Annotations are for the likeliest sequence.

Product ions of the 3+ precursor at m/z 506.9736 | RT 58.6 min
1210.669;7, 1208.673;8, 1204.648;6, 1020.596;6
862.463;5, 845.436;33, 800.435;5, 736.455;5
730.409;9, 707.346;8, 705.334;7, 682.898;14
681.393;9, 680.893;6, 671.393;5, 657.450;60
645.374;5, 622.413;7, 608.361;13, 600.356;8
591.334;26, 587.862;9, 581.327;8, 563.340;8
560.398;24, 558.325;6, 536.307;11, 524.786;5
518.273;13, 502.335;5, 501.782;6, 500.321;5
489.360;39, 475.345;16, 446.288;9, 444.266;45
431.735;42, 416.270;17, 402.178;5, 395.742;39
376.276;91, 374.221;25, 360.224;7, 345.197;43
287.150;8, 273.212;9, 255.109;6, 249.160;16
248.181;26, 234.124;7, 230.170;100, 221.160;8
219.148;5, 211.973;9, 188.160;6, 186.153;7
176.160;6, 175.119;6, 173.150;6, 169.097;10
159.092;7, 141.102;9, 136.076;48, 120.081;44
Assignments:
  376.28 y1 +K[TMT6plex]
  489.36 y2 +L
  560.40 y3 +A
  657.45 y4 +P
  587.86 y8++
  345.20 b1 +[TMT6plex]-D
  444.27 b2 +V
  591.33 b3 +F
  374.22 b4++ +R
  862.46 b5 +D
  431.74 b5++
  730.41 b4-NH3
  845.44 b5-NH3
  416.27 a2
  563.34 a3
  141.10 internal-PA-CO
  169.10 internal-PA
  518.27 internal-VFRD
  120.08 Imm-F
  230.17 whole tag
ID: [TMT6plex]-DVFRDPALK[TMT6plex] (confidence 99%)
Molecular formula: C64[13C]8H117N15[15N]2O18; Intensity explained: 61%; Organism: Mus musculus; Neutral mass: 1517.899 Da; Residues the ladder does not order: none

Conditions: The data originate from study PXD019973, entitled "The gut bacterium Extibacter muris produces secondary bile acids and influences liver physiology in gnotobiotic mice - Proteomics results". The sample was sourced from Mus musculus. Sample conditions: material: liver. Protease used: trypsin. Instrument = Q Exactive HF.